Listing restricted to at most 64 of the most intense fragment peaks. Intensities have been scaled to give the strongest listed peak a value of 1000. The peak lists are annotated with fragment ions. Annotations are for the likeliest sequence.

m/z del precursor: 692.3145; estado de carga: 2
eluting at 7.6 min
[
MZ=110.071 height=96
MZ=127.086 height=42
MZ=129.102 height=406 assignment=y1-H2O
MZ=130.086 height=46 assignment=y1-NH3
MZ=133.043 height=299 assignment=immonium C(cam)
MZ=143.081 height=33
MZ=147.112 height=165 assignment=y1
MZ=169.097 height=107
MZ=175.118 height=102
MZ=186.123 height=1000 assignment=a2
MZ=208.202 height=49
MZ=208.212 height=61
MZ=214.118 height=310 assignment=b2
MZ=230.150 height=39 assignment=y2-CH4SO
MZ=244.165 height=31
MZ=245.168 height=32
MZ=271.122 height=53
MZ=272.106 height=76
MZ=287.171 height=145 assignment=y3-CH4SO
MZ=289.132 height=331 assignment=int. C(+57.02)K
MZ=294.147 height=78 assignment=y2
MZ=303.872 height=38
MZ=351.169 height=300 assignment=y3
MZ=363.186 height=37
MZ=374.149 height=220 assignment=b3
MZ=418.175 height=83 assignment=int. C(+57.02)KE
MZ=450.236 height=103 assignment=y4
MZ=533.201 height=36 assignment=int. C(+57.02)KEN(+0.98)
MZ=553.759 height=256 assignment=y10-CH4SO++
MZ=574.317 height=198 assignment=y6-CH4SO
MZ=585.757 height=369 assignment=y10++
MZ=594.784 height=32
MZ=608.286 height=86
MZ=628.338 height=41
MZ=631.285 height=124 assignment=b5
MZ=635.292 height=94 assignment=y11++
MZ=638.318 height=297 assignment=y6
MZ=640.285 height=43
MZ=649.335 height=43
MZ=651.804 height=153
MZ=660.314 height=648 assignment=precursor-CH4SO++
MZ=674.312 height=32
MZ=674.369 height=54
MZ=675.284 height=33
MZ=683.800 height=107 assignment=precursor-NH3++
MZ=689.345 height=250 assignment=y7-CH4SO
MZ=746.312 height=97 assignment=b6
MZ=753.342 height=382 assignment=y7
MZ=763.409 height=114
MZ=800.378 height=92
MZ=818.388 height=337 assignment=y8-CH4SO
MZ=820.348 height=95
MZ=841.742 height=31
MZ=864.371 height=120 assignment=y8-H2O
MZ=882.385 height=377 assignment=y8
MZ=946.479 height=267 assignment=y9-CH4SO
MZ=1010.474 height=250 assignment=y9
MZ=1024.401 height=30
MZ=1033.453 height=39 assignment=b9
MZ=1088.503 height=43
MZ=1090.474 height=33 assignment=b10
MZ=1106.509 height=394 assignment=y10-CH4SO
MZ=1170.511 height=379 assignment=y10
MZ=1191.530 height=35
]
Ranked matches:
#1 NVC(+57.02)KEN(+0.98)STVGM(+15.99)K 99%
Modifications: carbamidomethylation on C3, deamidation on N6 and oxidation on M11
Elemental formula: C54H94N16O22S2
Precursor error: -1.8 ppm
Intensity explained: 83%
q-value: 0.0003
Protein: Inactive ADP-ribosyltransferase ARH2 (ADPRHL1, Q8NDY3)
Residues: 21-32
Species: Homo sapiens
Observed mass: 1382.614 Da
Residues the ladder does not order: S7-T8

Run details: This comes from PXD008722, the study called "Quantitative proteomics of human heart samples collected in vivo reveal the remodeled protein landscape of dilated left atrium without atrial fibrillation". The sample derives from Homo sapiens. The sample: material: right atrium biopsy; clinical group: mitral valve regurgitation; fraction: 11. Proteolysis: trypsin. MS2 spectra: HCD, acquired on Q Exactive.